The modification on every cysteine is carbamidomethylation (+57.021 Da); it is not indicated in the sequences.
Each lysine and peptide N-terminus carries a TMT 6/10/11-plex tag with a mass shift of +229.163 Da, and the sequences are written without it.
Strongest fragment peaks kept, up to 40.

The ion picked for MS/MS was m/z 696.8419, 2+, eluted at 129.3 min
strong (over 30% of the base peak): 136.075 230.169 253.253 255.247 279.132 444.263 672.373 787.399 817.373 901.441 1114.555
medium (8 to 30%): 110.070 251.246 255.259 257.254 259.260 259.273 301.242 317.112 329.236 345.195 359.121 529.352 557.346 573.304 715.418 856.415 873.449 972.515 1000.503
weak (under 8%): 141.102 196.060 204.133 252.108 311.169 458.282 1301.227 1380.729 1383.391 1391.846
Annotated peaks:
136.075 → immonium Y
230.169 → tag ion
279.132 → y2
301.242 → a1
311.169 → internal-VNP
329.236 → b1
444.263 → b2
529.352 → a3
557.346 → b3
672.373 → b4
787.399 → b5
873.449 → a6
901.441 → b6
972.515 → a7
1000.503 → b7
1114.555 → b8
Best match: VDIDDNVNPY
Confidence: near certain
Runners-up: none
Modified residues: only the fixed ones
Molecular formula: C58[13C]4H94N13[15N]O22
Explained intensity: 62%
Observed mass: 1391.669 Da

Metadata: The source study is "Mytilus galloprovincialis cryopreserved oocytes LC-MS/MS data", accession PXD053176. The sample under study is from Mytilus galloprovincialis. Conditions of this sample: material: oocytes; multiplexed conditions: seawater control, DMSO 1.5 M, ethylene glycol 1.5 M, each cryoprotectant with flash freezing or monitored slow freezing; fraction: 1. The digesting enzyme was trypsin. Which instrument? LTQ Orbitrap Elite.